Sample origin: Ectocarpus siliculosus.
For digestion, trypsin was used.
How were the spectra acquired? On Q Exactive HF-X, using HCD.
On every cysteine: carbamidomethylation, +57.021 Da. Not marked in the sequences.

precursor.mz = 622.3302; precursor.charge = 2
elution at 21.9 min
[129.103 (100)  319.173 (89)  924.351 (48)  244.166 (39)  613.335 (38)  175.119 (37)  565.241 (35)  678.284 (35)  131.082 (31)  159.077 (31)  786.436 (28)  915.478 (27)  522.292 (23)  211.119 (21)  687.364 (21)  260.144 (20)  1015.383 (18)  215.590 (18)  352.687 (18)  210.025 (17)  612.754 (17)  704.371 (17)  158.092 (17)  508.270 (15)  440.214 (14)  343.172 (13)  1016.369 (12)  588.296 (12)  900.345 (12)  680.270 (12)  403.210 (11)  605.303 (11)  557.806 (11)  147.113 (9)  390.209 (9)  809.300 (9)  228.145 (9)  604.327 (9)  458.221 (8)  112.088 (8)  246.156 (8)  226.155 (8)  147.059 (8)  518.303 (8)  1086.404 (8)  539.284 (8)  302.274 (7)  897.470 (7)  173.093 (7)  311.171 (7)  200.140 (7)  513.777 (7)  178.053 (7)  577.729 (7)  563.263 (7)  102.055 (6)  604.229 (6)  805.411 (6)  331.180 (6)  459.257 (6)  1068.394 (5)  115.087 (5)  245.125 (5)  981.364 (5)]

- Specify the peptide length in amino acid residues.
  11 amino acid residues.

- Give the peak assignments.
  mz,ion
147.113,y1
244.166,y2
459.257,y4
588.296,y5
687.364,y6
786.436,y7
915.478,y8
522.292,y9++
557.806,y10++
458.221,b4
129.103,y1-H2O
226.155,y2-H2O
897.470,y8-H2O
513.777,y9-NH3++
311.171,b3-H2O
440.214,b4-H2O
539.284,b5-H2O
102.055,a1
173.093,a2
613.335,p-H2O++

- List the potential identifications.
  EAKEVVENTPK
Probability correct: 0.99
Apparently also in the isolation window: ARDGYDMDGSR (2+), giving y1 175.119, b2 228.145, y3 319.173, b3 343.172, y5 565.241, b6 678.284, y6 680.270, y8 900.345, b8 924.351, y9 1015.383